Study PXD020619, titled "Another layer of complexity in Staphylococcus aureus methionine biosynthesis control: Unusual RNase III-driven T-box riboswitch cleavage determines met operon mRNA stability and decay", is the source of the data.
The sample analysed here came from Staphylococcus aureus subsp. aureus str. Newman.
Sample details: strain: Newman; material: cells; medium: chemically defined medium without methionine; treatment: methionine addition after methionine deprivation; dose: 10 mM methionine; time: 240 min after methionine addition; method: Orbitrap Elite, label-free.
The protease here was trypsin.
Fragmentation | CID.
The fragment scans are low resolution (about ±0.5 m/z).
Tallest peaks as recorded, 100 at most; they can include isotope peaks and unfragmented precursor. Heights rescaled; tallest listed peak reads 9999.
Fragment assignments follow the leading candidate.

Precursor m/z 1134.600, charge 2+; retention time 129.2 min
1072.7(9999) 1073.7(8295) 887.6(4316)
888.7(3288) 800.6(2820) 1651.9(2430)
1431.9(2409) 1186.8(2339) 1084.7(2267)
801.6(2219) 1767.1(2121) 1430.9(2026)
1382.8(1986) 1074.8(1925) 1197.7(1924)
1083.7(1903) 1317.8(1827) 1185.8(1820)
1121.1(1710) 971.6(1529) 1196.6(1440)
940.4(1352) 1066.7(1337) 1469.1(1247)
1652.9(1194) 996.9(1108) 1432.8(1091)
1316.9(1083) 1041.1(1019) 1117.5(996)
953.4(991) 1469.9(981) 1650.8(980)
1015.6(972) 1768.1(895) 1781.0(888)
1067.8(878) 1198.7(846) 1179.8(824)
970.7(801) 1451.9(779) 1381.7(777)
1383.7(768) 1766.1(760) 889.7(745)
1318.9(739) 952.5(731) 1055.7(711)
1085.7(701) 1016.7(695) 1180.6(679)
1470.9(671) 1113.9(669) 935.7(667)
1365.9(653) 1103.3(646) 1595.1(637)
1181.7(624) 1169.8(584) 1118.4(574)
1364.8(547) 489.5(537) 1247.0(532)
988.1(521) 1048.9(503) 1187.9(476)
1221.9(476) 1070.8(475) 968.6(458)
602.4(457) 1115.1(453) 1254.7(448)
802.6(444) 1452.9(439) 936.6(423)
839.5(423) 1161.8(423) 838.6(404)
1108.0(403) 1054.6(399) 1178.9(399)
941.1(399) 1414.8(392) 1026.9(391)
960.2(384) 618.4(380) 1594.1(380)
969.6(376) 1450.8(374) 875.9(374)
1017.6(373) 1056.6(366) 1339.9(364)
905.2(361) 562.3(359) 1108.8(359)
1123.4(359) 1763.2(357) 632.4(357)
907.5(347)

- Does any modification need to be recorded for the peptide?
  None to report.

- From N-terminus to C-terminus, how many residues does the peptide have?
  Residue count: 21.

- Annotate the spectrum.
  489.5 y5, 602.4 y6, 618.4 b5, 800.6 y8, 838.6 b7, 887.6 y9, 940.4 y18²⁺, 952.5 b8, 996.9 y19²⁺, 1015.6 y10, 1016.7 y10 iso1, 1066.7 b9-NH3, 1067.8 b9-NH3 iso1, 1072.7 y11, 1073.7 y11 iso1, 1083.7 b9, 1179.8 b10-NH3, 1180.6 b10-NH3 iso1, 1185.8 y12, 1196.6 b10, 1316.9 y13, 1364.8 b12-NH3, 1381.7 b12, 1430.9 y14, 1450.8 b13-H2O, 1451.9 b13-NH3, 1452.9 b13-NH3 iso1, 1594.1 y15, 1766.1 y17

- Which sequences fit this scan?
    YLIIDGYNMIGQSPTLSAIAK: 99%

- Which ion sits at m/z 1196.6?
  The peak at m/z 1196.6 is b10: the first 10 residues (YLIIDGYNMI), charge 1+.

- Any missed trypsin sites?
  No site was missed.

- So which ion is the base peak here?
  m/z 1072.7 is due to y11, that is, the last 11 residues (GQSPTLSAIAK), charge 1+.